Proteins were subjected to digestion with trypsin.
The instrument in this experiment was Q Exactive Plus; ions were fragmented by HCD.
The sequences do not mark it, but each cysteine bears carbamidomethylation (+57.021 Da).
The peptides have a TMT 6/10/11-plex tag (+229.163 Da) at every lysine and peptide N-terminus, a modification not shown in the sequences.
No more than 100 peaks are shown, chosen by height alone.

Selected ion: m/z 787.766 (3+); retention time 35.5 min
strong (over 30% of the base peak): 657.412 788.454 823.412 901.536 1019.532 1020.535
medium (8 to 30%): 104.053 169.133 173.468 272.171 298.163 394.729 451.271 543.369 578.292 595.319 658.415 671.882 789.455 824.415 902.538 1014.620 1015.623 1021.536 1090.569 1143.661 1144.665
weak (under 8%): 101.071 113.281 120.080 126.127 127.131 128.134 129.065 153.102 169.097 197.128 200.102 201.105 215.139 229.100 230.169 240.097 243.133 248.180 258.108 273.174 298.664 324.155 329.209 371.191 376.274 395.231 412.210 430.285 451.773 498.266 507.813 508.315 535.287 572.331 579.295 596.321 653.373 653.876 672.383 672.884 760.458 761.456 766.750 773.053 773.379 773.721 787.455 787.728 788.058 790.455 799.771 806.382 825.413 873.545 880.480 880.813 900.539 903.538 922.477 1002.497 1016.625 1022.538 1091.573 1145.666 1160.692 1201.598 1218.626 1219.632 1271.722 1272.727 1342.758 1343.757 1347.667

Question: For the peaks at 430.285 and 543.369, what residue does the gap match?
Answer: Observed difference: 113.084. Matching residue: leucine or isoleucine (L/I). Residue mass: 113.084.

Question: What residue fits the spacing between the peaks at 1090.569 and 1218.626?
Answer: Subtraction gives 128.057, which matches the residue mass of glutamine (Q) (128.059).

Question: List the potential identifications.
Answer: SLINMLLEQAPVPMPPEPR
How sure: firm, 99%

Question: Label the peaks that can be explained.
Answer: imm. Q at 101.071, imm. M at 104.053, tag reporter at 126.127, tag reporter at 127.131, tag reporter at 128.134, int(AP) at 169.097, int(PV-CO) at 169.133, int(PV) at 197.128, int(QA) at 200.102, int(PM-CO) at 201.105, int(LE-CO) at 215.139, int(PM) at 229.100, whole tag at 230.169, int(EQ-H2O) at 240.097, int(LE) at 243.133, int(EQ) at 258.108, y2 at 272.171, y2 M+1 at 273.174, y5 2+ at 298.163, y5 2+ M+1 at 298.664, int(PPE) at 324.155, int(LEQ) at 371.191, y7 2+ at 412.210, b2 at 430.285, y4 at 498.266, b3 at 543.369, y5-NH3 at 578.292, y5-NH3 M+1 at 579.295, y5 at 595.319, y5 M+1 at 596.321, b4 at 657.412, b4 M+1 at 658.415, y7-NH3 at 806.382, y7 at 823.412, y7 M+1 at 824.415, y7 M+2 at 825.413, a6 at 873.545, b6 at 901.536, b6 M+1 at 902.538, b6 M+2 at 903.538, y8 at 922.477, y9-NH3 at 1002.497, b7 at 1014.620, b7 M+1 at 1015.623, b7 M+2 at 1016.625, y9 at 1019.532, y9 M+1 at 1020.535, y9 M+2 at 1021.536, y9 M+3 at 1022.538, y10 at 1090.569, y10 M+1 at 1091.573, b8 at 1143.661, b8 M+1 at 1144.665, b8 M+2 at 1145.666, y11-NH3 at 1201.598, y11 at 1218.626, y11 M+1 at 1219.632, b9 at 1271.722, b9 M+1 at 1272.727, b10 at 1342.758, b10 M+1 at 1343.757, y12 at 1347.667

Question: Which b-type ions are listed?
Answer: b2, b3, b4, b6, b7, b8, b9 and b10.

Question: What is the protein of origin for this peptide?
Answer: CCR4-Not complex 3'-5'-exoribonuclease subunit Ccr4 (CTHT_0068500, G0SH31, Chaetomium thermophilum), residues 398 to 416.

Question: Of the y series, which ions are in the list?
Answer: y2, y4, y5, y7, y8, y9, y10, y11 and y12.

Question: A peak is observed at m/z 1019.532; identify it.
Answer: The m/z 1019.532 peak is y9, meaning the last 9 residues (PVPMPPEPR), charge 1+.